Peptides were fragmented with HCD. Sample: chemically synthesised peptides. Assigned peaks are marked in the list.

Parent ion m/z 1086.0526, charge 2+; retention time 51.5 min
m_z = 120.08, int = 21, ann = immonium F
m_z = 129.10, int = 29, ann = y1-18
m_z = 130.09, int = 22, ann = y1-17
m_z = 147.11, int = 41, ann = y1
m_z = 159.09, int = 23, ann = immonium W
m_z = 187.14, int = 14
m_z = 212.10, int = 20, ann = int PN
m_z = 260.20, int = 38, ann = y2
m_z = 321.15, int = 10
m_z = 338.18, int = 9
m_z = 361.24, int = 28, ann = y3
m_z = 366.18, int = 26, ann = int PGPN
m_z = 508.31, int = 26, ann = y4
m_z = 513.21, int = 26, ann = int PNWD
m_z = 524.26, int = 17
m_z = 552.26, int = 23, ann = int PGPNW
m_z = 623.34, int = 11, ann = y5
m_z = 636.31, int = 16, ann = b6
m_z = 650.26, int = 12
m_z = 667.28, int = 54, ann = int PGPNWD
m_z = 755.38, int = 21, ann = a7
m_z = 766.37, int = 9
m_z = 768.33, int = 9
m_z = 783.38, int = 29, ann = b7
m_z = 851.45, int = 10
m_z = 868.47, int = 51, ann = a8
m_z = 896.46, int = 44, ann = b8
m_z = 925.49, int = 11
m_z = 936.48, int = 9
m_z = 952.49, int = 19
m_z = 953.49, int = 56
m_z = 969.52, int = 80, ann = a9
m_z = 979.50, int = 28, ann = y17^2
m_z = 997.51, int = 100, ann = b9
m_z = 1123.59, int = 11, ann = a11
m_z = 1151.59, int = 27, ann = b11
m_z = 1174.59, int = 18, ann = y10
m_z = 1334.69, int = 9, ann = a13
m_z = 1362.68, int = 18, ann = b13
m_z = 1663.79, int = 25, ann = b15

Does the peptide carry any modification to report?
No, there is none to report.

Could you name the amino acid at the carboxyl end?
Lysine, written K.

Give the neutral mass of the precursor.
Result 2170.091 Da; calc: (m/z − 1.00728) × 2.

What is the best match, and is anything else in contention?
RGSSFTFLTPGPNWDFTLK (secure, 99%)